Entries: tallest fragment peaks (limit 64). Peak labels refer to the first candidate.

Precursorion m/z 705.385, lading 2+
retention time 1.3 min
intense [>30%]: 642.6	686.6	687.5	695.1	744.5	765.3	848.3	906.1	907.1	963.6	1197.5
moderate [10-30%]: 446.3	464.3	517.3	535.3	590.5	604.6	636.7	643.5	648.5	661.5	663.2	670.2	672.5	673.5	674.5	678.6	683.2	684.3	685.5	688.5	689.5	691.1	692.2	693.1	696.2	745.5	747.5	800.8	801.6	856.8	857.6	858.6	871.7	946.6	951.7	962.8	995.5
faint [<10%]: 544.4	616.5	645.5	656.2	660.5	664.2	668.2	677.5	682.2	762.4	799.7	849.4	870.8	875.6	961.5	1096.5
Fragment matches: y4+ (464.3), y5+ +A (535.3), y6+ +I (648.5), y7+ +V (747.5), y8+ +T (848.3), y9+ +F (995.5), y10+ +T (1096.5), y11+ +T (1197.5), b6+ (663.2), b7+ +V (762.4), b8+ +I (875.6), b9+ +A (946.6), b5-H2O+ (544.4), b6+ 13C (664.2), y8+ 13C (849.4)
Proposed peptides:
1. VITTFTVIADMAK - 0.99
Modifications: none; Molecular formula: C64H108N14O19S; Explained intensity: 19%; Measured neutral mass: 1408.755 Da; Residues whose order the peaks leave open: V1-I2, D10-K13

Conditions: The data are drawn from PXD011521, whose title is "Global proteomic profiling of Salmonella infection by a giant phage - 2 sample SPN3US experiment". Digest: trypsin. Data acquired on LTQ Orbitrap Velos. Fragments were measured at unit resolution, so match them within 0.5 m/z.